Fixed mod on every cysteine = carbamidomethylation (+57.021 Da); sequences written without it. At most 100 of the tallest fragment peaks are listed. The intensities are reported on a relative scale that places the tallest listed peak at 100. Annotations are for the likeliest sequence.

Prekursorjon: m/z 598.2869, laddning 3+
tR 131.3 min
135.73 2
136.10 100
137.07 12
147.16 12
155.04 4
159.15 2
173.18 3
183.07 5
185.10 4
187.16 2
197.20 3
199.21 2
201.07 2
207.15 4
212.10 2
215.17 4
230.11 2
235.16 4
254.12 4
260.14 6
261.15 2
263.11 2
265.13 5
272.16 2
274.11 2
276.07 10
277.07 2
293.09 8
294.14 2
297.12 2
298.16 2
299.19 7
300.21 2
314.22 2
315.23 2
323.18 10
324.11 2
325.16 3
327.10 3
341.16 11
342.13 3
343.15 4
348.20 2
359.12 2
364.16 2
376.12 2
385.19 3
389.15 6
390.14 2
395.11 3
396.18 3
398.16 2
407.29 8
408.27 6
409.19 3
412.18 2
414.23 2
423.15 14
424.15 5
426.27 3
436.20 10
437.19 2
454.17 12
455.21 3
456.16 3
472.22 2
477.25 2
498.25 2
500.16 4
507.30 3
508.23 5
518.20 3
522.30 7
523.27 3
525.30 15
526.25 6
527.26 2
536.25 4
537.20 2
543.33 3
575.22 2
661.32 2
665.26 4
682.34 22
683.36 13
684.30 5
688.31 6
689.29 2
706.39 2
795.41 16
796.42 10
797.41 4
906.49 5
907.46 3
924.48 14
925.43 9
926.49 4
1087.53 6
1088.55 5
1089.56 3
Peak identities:
mz,ion
136.10,imm. Y
682.34,y5+
795.41,y6+
525.30,b6-H2O+
924.48,y7+
683.36,y5+ 13C
147.16,y1+
341.16,b4-H2O+
796.42,y6+ 13C
925.43,y7+ 13C
407.29,y3+
522.30,y4+
1087.53,y8+
260.14,y2+
526.25,b6-H2O+ 13C
688.31,b7-H2O+
1088.55,y8+ 13C
183.07,b2-H2O+
523.27,y4+ 13C
173.18,a2+
543.33,b6+
706.39,b7+
201.07,b2+
472.22,b5+
689.29,b7-H2O+ 13C
Proposed peptide: EAGTLAYYEICDFLK (confidence 99%)
Error: -0.0 ppm
Intensity explained: 51%
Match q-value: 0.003
Protein: Chitinase-3-like protein 1 (Chi3l1, Q61362)
Protein positions: 299-313
Organism: Mus musculus
Order not shown by the fragments: E1-A2, G3-L5

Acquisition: Species sampled: Mus musculus. enzyme=trypsin. MS2 resolution: low (0.5 m/z tolerance).